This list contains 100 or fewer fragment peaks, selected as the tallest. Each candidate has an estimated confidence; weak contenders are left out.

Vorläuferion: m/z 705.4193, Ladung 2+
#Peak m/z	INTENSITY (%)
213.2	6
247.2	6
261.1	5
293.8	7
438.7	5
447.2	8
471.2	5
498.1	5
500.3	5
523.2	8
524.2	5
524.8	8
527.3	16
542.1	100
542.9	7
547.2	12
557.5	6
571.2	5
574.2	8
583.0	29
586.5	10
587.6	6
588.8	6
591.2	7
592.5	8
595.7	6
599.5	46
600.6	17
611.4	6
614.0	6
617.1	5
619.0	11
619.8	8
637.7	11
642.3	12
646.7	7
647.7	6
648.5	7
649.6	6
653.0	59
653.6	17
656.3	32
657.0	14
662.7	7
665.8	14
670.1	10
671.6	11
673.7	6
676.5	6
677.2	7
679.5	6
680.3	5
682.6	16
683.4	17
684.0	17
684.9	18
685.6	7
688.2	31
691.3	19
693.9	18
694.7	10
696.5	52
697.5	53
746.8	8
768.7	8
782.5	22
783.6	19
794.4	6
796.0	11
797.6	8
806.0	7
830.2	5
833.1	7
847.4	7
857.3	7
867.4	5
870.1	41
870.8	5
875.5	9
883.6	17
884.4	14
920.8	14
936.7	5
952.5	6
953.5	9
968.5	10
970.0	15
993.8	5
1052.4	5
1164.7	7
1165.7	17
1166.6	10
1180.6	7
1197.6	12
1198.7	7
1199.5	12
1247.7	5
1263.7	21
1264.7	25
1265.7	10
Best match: VLDNGEVRPLAVK (99%)
Modified residues: none
Formula: C62H108N18O19
Calculated monoisotopic mass: 1408.8038 Da
Error: +14.3 ppm
Intensity explained: 29%
Cleavages seen: 9 of 12
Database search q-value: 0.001
Peak labels: y5 527.3; y6 +R 683.4; y7 +V 782.5; y9 +GE 968.5; y10^2 +N 542.1; y11 +D 1197.6; y11^2 599.5; y12^2 +L 656.3; b2 +VL 213.2; b8 883.6; b11 +PLA 1164.7; b12 +V 1263.7; y11-NH3 1180.6; a5 471.2; a9 952.5; precursor-H2O^2 696.5; y11 isotope 1198.7

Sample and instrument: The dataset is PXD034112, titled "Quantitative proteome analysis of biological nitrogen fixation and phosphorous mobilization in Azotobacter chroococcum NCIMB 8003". The sample: organism: Azotobacter chroococcum; strain: NCIMB 8003; material: cells. The digestion used trypsin. Fragmentation by CID; spectra measured on Orbitrap Fusion. Fragment masses are of low resolution, good to about 0.5 m/z.